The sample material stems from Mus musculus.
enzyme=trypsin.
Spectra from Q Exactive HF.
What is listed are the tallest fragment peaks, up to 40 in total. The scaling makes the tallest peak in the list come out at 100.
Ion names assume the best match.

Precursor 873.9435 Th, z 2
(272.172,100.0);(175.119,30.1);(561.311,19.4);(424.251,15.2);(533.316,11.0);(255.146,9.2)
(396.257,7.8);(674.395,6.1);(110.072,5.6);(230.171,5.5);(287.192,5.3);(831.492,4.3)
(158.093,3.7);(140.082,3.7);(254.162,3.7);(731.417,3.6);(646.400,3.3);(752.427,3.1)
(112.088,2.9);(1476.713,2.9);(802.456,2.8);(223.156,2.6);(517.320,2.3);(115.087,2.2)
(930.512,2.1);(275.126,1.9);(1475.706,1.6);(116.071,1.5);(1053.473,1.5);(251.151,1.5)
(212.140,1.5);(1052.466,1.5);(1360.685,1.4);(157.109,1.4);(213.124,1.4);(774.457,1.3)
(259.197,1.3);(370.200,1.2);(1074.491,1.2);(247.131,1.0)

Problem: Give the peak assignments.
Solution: 110.07 immonium H | 112.09 immonium R-NH3 | 157.11 y1-H2O+ | 158.09 y1-NH3+ | 175.12 y1+ | 223.16 internal HI-CO | 230.17 whole tag | 247.13 internal HH-CO | 251.15 internal HI | 254.16 y2-H2O+ | 255.15 y2-NH3+ | 259.20 a1+ | 272.17 y2+ | 275.13 internal HH | 287.19 b1+ | 396.26 a2+ | 424.25 b2+ | 533.32 a3+ | 561.31 b3+ | 646.40 a4+ | 674.40 b4+ | 731.42 b5+ | 774.46 a6+ | 802.46 b6+ | 930.51 b7+ | 1360.69 b11+ | 1475.71 b12+ | 1476.71 b12+ 13C

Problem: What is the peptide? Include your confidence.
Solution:
1. [TMT6plex]-GHHIGAQSVEDDPR, secure, 99%

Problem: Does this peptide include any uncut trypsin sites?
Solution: Zero.

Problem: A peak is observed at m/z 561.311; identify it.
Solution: m/z 561.311 corresponds to b3+, i.e. the first 3 residues (GHH), charge 1+.

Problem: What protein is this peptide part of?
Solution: Nebulin (Neb, A0A571BF58), residues 4013 to 4026.

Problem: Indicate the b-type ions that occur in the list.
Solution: b1, b2, b3, b4, b5, b6, b7, b11 and b12.